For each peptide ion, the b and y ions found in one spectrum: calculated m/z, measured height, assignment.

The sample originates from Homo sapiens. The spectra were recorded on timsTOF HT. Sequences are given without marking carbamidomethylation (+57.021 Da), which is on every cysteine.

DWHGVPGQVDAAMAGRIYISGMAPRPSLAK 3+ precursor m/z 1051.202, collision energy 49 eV
439.172 (0.38) = b3
496.194 (0.68) = b4
595.262 (1.00) = b5
692.315 (0.51) = b6
1279.172 (0.34) = y25^2

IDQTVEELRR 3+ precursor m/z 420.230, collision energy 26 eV
229.118 (0.05) = b2
287.177 (0.11) = y4^2
331.220 (0.04) = y2
351.698 (0.10) = y5^2
401.233 (0.11) = y6^2
444.304 (0.09) = y3
451.756 (0.27) = y7^2
515.786 (0.36) = y8^2
573.299 (1.00) = y9^2
573.347 (0.05) = y4
702.389 (0.06) = y5
801.458 (0.05) = y6
902.505 (0.04) = y7

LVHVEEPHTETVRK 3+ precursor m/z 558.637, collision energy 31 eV
350.219 (0.65) = b3
402.282 (0.09) = y3
402.716 (0.31) = b7^2
435.743 (0.51) = y7^2
449.287 (0.26) = b4
471.246 (0.09) = b8^2
484.270 (1.00) = y8^2
503.330 (0.40) = y4
521.769 (0.29) = b9^2
548.791 (0.26) = y9^2
578.330 (0.09) = b5
613.312 (0.28) = y10^2
632.373 (0.09) = y5
662.846 (0.56) = y11^2
707.372 (0.91) = b6
731.376 (0.39) = y12^2
733.420 (0.77) = y6
804.425 (0.21) = b7
870.479 (0.16) = y7
941.484 (0.11) = b8
967.532 (0.10) = y8
1096.575 (0.09) = y9
1225.617 (0.16) = y10
1324.686 (0.13) = y11

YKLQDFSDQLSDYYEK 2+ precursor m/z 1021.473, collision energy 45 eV
276.155 (0.57) = y2
292.166 (0.27) = b2
405.250 (1.00) = b3
439.219 (0.38) = y3
533.308 (0.79) = b4
602.282 (0.39) = y4
648.335 (0.74) = b5
717.309 (0.55) = y5
795.404 (0.29) = b6
804.341 (0.30) = y6
882.436 (0.75) = b7
917.425 (0.27) = y7
997.463 (0.27) = b8
1045.484 (0.25) = y8
1160.511 (0.36) = y9
1238.605 (0.38) = b10
1247.543 (0.57) = y10
1325.637 (0.16) = b11
1394.611 (0.21) = y11
1440.664 (0.18) = b12
1509.638 (0.31) = y12
1637.697 (0.15) = y13

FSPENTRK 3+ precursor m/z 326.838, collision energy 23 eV
303.214 (0.34) = y2
324.177 (0.40) = y5^2
372.704 (0.39) = y6^2
404.262 (0.20) = y3
518.305 (0.23) = y4
647.347 (1.00) = y5
744.400 (0.20) = y6

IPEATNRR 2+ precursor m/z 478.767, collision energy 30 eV
340.187 (1.00) = b3
411.224 (0.63) = b4
546.311 (0.94) = y4
617.348 (0.47) = y5
746.390 (0.57) = y6
782.416 (0.54) = b7
843.443 (0.58) = y7

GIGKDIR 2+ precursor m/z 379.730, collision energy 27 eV
288.203 (0.58) = y2
403.230 (0.62) = y3
531.325 (0.61) = y4
584.340 (0.62) = b6
588.346 (1.00) = y5

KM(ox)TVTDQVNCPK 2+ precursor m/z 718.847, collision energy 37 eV
276.138 (1.00) = b2
577.301 (0.64) = b5
745.366 (0.94) = y6
919.455 (0.76) = b8
961.441 (0.69) = y8
1161.557 (0.63) = y10
1308.592 (0.60) = y11

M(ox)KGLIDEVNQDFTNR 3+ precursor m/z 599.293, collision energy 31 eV
390.685 (0.18) = y6^2
446.243 (0.44) = b4
537.278 (0.59) = y4
559.327 (0.30) = b5
652.305 (0.31) = y5
674.354 (0.38) = b6
780.363 (0.28) = y6
902.465 (1.00) = b8